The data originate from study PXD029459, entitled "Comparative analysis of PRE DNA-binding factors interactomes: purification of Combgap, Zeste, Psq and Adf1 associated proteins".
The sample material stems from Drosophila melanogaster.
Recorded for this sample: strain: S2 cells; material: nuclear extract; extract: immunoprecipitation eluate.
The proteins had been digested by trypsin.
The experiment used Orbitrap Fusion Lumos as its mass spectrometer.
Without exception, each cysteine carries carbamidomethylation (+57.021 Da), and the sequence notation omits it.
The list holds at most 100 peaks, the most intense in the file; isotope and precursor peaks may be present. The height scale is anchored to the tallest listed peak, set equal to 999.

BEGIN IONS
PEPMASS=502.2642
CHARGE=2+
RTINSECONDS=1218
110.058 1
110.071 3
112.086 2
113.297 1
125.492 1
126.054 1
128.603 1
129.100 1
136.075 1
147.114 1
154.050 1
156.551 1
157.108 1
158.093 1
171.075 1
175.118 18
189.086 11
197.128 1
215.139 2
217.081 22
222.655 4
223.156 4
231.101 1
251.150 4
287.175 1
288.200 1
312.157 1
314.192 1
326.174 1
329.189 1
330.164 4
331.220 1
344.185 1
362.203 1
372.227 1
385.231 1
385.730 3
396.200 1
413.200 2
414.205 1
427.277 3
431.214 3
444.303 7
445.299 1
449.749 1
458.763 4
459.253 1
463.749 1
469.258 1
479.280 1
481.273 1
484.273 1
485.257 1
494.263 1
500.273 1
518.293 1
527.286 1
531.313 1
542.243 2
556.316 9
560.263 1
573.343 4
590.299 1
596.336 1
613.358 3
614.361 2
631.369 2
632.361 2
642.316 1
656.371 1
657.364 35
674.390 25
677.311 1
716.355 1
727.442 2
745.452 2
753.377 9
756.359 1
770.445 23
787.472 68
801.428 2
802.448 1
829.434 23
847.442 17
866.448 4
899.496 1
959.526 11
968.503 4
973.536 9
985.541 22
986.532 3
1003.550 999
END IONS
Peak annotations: 753.377 -> y6 | 866.448 -> y7 | 223.156 -> a2 | 251.150 -> b2 | 110.071 -> immonium H | 642.316 -> b5 | 756.359 -> b6 | 362.203 -> y3 | 147.114 -> y1 | 396.200 -> b3-H2O | 136.075 -> immonium Y
Interpretation: HLYLDNTK
Conf.: 0.60
Probably mixed in: SEITELRR (2+, m/z 502.28): 175.118 -> y1 | 217.081 -> b2 | 330.164 -> b3 | 331.220 -> y2 | 431.214 -> b4 | 444.303 -> y3 | 573.343 -> y4 | 674.390 -> y5